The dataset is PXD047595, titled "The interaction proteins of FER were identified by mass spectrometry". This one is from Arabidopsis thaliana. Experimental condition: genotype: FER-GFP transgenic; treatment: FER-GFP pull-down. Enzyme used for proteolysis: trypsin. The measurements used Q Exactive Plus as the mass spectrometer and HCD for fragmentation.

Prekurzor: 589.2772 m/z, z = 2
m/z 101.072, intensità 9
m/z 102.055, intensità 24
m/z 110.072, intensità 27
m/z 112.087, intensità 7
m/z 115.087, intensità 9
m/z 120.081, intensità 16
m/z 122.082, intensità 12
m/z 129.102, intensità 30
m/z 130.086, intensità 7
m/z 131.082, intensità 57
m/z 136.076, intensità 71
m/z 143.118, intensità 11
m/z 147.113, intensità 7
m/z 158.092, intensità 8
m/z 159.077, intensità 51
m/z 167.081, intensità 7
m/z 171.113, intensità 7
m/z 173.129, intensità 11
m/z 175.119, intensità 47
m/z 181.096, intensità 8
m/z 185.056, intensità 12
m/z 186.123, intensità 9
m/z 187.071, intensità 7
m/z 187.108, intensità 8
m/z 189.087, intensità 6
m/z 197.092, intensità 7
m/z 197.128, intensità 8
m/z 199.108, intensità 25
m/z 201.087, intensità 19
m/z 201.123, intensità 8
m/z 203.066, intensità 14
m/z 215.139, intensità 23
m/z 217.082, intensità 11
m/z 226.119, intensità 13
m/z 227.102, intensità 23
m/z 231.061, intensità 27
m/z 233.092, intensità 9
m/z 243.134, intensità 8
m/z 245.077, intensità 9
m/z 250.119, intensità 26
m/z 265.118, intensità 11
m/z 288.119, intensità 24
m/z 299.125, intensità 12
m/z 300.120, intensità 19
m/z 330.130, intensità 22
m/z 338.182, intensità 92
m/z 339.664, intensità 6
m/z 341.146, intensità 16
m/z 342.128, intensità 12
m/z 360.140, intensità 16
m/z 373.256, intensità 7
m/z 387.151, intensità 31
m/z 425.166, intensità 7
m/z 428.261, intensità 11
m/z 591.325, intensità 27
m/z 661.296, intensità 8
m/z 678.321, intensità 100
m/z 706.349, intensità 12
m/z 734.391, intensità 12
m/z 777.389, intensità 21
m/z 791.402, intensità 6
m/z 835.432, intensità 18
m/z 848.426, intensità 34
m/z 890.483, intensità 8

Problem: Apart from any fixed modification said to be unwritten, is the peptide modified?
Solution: No reportable modification.

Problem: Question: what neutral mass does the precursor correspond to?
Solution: (m/z − 1.00728) × 2 = 1176.540 Da.

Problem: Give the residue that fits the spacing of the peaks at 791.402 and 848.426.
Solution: A gap of 57.024 fits glycine (G), residue mass 57.021.

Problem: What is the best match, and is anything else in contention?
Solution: DDVGIPQDYR (0.99)

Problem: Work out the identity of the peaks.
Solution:
mz,ion
175.119,y1 +R
338.182,y2 +Y
678.321,y5 +PQD
339.664,y5++
791.402,y6 +I
848.426,y7 +G
231.061,b2 +DD
330.130,b3 +V
387.151,b4 +G
158.092,y1-NH3
661.296,y5-NH3
203.066,a2
341.146,internal PQD
101.072,imm(Q)
112.087,imm(R-NH3)
136.076,imm(Y)